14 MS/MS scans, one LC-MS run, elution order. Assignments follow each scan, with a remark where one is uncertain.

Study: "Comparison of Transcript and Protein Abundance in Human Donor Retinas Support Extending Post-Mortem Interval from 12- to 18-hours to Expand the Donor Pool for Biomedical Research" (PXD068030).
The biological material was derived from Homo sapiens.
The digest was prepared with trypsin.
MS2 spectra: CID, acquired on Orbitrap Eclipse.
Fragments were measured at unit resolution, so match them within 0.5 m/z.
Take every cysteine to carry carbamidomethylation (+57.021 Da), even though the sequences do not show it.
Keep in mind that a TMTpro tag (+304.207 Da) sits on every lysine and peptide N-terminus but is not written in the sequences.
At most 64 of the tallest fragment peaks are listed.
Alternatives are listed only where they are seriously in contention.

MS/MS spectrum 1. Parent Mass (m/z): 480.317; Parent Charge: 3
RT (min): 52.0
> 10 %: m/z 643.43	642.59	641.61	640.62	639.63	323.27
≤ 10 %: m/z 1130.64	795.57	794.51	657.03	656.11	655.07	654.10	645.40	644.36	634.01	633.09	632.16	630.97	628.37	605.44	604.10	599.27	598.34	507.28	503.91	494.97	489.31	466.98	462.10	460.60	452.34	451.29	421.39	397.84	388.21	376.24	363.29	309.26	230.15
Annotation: [(451.29, "y1 +K"), (598.34, "y2 +F"), (794.51, "y4 +PV"), (397.84, "y4++"), (376.24, "b1 +A"), (489.31, "b2 +L"), (645.40, "b3 +R"), (323.27, "b3++"), (628.37, "b3-NH3"), (452.34, "y1 iso1"), (599.27, "y2 iso1"), (795.57, "y4 iso1")]
Sequence: ALRPVFK
Confidence in the match: 90%

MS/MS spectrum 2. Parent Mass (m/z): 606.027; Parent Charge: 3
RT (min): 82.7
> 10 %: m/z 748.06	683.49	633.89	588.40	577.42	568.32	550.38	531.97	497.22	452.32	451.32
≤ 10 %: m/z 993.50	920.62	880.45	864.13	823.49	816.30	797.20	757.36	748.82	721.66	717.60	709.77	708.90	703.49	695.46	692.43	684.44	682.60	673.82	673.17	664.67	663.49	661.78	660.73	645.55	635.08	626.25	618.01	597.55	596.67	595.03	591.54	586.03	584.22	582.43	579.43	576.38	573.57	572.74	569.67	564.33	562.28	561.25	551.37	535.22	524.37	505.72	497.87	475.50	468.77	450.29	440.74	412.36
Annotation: [(451.32, "y1 +K"), (550.38, "y2 +V"), (663.49, "y3 +L"), (823.49, "y4 +C"), (880.45, "b5"), (440.74, "b5++"), (993.50, "b6 +L"), (497.22, "b6++"), (577.42, "b7++ +C"), (633.89, "b8++ +L"), (683.49, "b9++ +V"), (568.32, "b7-H2O++"), (452.32, "y1 iso1"), (551.37, "y2 iso1")]
Sequence: SFQNVLCLVK
Confidence in the match: 99%

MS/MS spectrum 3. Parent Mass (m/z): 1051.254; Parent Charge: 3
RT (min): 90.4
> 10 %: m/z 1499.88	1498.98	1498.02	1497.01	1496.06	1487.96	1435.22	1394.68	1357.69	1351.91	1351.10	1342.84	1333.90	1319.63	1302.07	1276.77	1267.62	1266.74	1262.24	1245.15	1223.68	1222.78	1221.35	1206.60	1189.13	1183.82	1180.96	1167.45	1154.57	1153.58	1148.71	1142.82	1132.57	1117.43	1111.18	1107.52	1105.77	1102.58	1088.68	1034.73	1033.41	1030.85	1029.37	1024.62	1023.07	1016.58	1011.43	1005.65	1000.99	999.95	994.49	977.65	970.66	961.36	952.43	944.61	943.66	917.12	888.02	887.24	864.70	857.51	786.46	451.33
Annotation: [(451.33, "y1 +K"), (952.43, "y5"), (1153.58, "y7 +SN"), (1266.74, "y8 +L"), (917.12, "y13++"), (1023.07, "y15++ +VI"), (1107.52, "b7"), (1206.60, "b8 +V"), (1319.63, "b9 +I"), (887.24, "b13++"), (943.66, "b14++ +I"), (999.95, "b15++ +L"), (1180.96, "b18++ +SNC"), (1245.15, "b19++ +E"), (1351.10, "b21++ +LV"), (1034.73, "b16-H2O++"), (1154.57, "y7 iso1"), (1267.62, "y8 iso1")]
Sequence: GLQNYLNVITTNHILSNCELVK
Confidence in the match: 99%

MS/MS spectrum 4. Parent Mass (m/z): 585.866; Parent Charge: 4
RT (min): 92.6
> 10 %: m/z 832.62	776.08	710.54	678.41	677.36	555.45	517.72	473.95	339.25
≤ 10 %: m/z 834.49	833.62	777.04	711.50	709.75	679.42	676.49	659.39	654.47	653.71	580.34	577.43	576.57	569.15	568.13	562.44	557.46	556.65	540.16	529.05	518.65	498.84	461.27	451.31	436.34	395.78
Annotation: [(451.31, "y1 +K"), (677.36, "y3 +PE"), (339.25, "y3++"), (395.78, "y4++ +L"), (517.72, "y6++ +LM"), (710.54, "b7++"), (776.08, "b8++ +M"), (832.62, "b9++ +L"), (678.41, "y3 iso1")]
Sequence: LLDKVELMLPEK
Confidence in the match: 99%

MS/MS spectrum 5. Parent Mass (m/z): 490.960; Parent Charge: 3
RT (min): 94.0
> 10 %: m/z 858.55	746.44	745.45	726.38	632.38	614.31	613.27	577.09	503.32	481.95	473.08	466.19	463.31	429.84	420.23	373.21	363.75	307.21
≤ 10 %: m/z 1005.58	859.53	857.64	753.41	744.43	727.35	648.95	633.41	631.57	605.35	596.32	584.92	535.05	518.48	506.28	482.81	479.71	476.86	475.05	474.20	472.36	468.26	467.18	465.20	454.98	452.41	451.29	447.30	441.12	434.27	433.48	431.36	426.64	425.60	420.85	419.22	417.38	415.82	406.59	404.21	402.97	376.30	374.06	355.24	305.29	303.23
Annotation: [(303.23, "y2 +QR"), (466.19, "y3 +Y"), (613.27, "y4 +F"), (307.21, "y4++"), (726.38, "y5 +I"), (363.75, "y5++"), (420.23, "y6++ +L"), (632.38, "b3 +VLD"), (745.45, "b4 +L"), (373.21, "b4++"), (858.55, "b5 +I"), (429.84, "b5++"), (1005.58, "b6 +F"), (503.32, "b6++"), (584.92, "b7++ +Y"), (648.95, "b8++ +Q"), (376.30, "a1"), (467.18, "y3 iso1"), (614.31, "y4 iso1"), (633.41, "b3 iso1"), (727.35, "y5 iso1"), (746.44, "b4 iso1"), (859.53, "b5 iso1")]
Sequence: VLDLIFYQR
Confidence in the match: 99%

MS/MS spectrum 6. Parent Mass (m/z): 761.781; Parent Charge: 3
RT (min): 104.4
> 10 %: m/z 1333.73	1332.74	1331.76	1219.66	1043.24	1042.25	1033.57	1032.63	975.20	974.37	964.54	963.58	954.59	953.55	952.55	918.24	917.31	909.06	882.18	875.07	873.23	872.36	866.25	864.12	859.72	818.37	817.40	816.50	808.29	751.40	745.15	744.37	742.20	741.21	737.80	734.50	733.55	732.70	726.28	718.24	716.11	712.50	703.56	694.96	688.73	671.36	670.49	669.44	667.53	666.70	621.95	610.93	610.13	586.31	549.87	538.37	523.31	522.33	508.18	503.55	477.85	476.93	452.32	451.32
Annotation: [(451.32, "y1 +K"), (522.33, "y2 +A"), (669.44, "y3 +F"), (952.55, "y6 +PVS"), (476.93, "y6++"), (734.50, "y10++"), (816.50, "b5"), (1032.63, "b7 +SE"), (610.13, "b8++ +W"), (1331.76, "b9 +I"), (666.70, "b9++"), (808.29, "b12++ +PVS"), (917.31, "b14++ +FA"), (452.32, "y1 iso1"), (523.31, "y2 iso1"), (670.49, "y3 iso1")]
Sequence: IGLLDSEWIPVSFAK
Confidence in the match: 90%

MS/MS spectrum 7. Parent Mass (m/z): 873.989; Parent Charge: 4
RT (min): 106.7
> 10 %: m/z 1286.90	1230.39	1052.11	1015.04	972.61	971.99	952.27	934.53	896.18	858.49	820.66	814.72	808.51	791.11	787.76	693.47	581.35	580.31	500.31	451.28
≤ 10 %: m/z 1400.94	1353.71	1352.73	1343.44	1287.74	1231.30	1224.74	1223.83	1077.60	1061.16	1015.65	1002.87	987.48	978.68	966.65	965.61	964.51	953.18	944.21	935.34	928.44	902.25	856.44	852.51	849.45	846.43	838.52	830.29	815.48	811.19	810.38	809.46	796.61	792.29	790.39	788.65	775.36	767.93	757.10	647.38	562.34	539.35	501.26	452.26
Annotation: [(451.28, "y1 +K"), (580.31, "y2 +E"), (693.47, "y3 +L"), (808.51, "y4 +D"), (858.49, "b5"), (838.52, "b12++"), (952.27, "b14++ +QV"), (1230.39, "b19++"), (1286.90, "b20++ +L"), (1343.44, "b21++ +L"), (1400.94, "b22++ +D"), (562.34, "y2-H2O"), (790.39, "y4-H2O"), (452.26, "y1 iso1"), (581.35, "y2 iso1"), (809.46, "y4 iso1")]
Sequence: TLPELITQFNLTQVTCHSALLDLEK
Confidence in the match: 90%

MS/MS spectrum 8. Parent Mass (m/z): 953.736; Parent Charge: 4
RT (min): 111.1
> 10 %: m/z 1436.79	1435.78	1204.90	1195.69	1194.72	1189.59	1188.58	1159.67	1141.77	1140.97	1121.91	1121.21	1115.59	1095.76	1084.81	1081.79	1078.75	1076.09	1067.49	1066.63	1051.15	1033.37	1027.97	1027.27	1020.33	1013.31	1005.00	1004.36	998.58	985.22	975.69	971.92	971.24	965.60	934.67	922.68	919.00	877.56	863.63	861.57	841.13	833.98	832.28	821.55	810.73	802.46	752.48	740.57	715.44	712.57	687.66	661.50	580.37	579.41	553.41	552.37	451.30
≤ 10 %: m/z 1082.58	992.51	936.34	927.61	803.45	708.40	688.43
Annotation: [(451.30, "y1 +K"), (552.37, "y2 +T"), (715.44, "y3 +Y"), (802.46, "y4 +S"), (841.13, "y13++"), (922.68, "y14++ +Y"), (1188.58, "b7"), (985.22, "b13++"), (1066.63, "b14++ +Y"), (1194.72, "b17++ +GQA"), (579.41, "b2-H2O"), (553.41, "y2 iso1"), (803.45, "y4 iso1"), (1189.59, "b7 iso1")]
Sequence: EYANQFMWEYSTNYGQAPLSLLVSYTK
Confidence in the match: 90%

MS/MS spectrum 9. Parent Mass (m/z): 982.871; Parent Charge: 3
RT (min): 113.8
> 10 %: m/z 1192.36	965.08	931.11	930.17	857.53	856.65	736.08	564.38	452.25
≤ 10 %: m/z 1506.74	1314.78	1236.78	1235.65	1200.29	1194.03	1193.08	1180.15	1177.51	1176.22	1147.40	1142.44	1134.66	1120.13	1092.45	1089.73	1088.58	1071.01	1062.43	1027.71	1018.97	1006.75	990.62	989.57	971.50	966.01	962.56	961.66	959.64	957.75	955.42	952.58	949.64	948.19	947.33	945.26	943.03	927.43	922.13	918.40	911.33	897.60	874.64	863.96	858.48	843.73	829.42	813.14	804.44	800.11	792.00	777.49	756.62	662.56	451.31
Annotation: [(451.31, "y1 +K"), (564.38, "y2 +L"), (777.49, "y4 +NV"), (989.57, "y6 +PD"), (1088.58, "y7 +V"), (1235.65, "y8 +F"), (452.25, "b1 +M(ox)"), (804.44, "b5"), (962.56, "b7 +SA"), (736.08, "b11++"), (800.11, "b12++ +Q"), (856.65, "b13++ +L"), (930.17, "b14++ +F"), (1192.36, "b19++"), (990.62, "y6 iso1"), (1089.73, "y7 iso1"), (1236.78, "y8 iso1")]
Sequence: M(ox)PPSASAVDFFQLFVPDNVLK
Confidence in the match: 90%

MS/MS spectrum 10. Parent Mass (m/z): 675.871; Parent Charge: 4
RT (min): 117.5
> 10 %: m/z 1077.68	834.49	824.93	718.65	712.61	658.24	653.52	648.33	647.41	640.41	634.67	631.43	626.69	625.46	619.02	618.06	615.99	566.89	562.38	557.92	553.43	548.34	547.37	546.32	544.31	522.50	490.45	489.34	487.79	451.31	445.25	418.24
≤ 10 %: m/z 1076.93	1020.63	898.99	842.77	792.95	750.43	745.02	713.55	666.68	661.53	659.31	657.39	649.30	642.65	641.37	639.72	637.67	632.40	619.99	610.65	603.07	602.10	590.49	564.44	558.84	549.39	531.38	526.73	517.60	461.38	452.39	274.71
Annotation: [(451.31, "y1 +K"), (548.34, "y2 +P"), (274.71, "y2++"), (661.53, "y3 +L"), (824.93, "y12++"), (418.24, "b1 +I"), (531.38, "b2 +L"), (834.49, "b5 +DMG"), (634.67, "b9++"), (792.95, "b12++ +MNA"), (842.77, "b13++ +V"), (898.99, "b14++ +I"), (1020.63, "b16++ +EN"), (452.39, "y1 iso1"), (549.39, "y2 iso1")]
Sequence: ILDMGFADTMNAVIENLPK
Confidence in the match: 90%

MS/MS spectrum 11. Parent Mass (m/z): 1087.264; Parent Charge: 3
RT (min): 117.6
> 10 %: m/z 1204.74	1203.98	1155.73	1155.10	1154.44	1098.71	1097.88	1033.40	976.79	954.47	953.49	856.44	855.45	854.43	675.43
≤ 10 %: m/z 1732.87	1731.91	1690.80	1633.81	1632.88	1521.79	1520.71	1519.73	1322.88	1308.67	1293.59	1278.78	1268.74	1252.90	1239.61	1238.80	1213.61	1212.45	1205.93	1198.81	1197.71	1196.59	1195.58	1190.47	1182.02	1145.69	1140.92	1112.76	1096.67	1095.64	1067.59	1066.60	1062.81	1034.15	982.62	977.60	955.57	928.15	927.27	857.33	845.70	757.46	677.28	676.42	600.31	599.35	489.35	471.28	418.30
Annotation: [(599.35, "y6"), (757.46, "y8 +SA"), (854.43, "y9 +P"), (953.49, "y10 +V"), (1066.60, "y11 +L"), (1195.58, "y12 +E"), (418.30, "b1 +L"), (489.35, "b2 +A"), (675.43, "b3 +W"), (982.62, "b6 +PPL"), (1095.64, "b7 +L"), (927.27, "b14++"), (976.79, "b15++ +V"), (1033.40, "b16++ +L"), (1097.88, "b17++ +E"), (1154.44, "b18++ +L"), (1203.98, "b19++ +V"), (600.31, "y6 iso1"), (676.42, "b3 iso1"), (855.45, "y9 iso1"), (954.47, "y10 iso1"), (1067.59, "y11 iso1"), (1096.67, "b7 iso1")]
Sequence: LAWPPLLTADSGYYVLELVPSAQPGAAR
Confidence in the match: 99%

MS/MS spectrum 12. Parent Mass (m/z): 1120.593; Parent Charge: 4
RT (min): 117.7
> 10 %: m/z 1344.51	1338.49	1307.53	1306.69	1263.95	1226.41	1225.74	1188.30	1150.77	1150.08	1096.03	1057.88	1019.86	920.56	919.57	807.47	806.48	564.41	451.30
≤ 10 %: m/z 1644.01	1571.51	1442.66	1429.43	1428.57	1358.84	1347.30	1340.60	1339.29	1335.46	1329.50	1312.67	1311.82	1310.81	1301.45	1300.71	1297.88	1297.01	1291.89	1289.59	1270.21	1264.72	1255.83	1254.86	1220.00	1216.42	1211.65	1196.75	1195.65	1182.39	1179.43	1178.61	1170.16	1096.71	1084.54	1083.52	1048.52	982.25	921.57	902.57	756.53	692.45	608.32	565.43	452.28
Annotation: [(451.30, "y1 +K"), (564.41, "y2 +L"), (692.45, "y3 +Q"), (806.48, "y4 +N"), (919.57, "y5 +L"), (1195.65, "y7 +YL"), (1310.81, "y8 +D"), (1226.41, "y19++"), (1254.86, "y20++ +G"), (1428.57, "y23++ +YAL"), (608.32, "b3 +DTS"), (1083.52, "b8"), (1211.65, "b9 +Q"), (1340.60, "b10 +E"), (1196.75, "b21++"), (982.25, "b27+++"), (1019.86, "b28+++ +I"), (1150.08, "b31+++ +IDY"), (1178.61, "y7-NH3"), (452.28, "y1 iso1"), (565.43, "y2 iso1"), (807.47, "y4 iso1")]
Sequence: DTSPGSAYQEGGGLYALGLIHANHGGDIIDYLLNQLK
Confidence in the match: 99%

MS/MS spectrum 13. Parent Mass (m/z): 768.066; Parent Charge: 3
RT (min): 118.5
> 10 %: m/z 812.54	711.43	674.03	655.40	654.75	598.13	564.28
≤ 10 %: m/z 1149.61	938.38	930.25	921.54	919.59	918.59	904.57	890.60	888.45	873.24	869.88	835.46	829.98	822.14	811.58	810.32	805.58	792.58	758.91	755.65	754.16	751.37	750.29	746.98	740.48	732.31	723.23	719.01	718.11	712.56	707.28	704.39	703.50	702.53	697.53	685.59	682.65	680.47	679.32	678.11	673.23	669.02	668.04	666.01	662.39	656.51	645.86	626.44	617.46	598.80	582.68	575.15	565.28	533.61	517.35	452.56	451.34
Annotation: [(564.28, "y4"), (679.32, "y5 +D"), (810.32, "y6 +M"), (938.38, "y7 +Q"), (904.57, "b5"), (812.54, "b11++"), (918.59, "b13++ +DP"), (674.03, "b9-H2O++"), (565.28, "y4 iso1"), (680.47, "y5 iso1")]
Sequence: LLM(ox)LIEMSLQMDPEYR
Confidence in the match: 50%
Alternative assignments: LLMLIEM(ox)SLQMDPEYR (confidence 40%)
The fragments leave the site open.

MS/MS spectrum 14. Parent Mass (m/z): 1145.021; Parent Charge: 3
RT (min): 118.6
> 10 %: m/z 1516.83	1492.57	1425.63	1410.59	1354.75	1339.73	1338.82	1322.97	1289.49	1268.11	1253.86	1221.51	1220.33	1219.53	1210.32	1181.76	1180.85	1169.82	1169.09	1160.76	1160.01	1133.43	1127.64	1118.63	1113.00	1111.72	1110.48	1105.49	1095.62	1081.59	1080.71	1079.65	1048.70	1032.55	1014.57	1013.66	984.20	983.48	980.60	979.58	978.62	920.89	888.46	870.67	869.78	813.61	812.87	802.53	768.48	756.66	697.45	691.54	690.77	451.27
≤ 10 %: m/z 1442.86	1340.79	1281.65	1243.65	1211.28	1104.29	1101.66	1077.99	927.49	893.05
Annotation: [(451.27, "y1 +K"), (697.45, "y3 +FV"), (768.48, "y4 +A"), (978.62, "y6 +PI"), (1079.65, "y7 +T"), (1338.82, "y10 +GTT"), (802.53, "b5"), (869.78, "b14++"), (1127.64, "b19++"), (1219.53, "b21-H2O++"), (979.58, "y6 iso1"), (1080.71, "y7 iso1"), (1339.73, "y10 iso1")]
Sequence: VVLSVPAEVTVILLDIEGTTTPIAFVK
Confidence in the match: 90%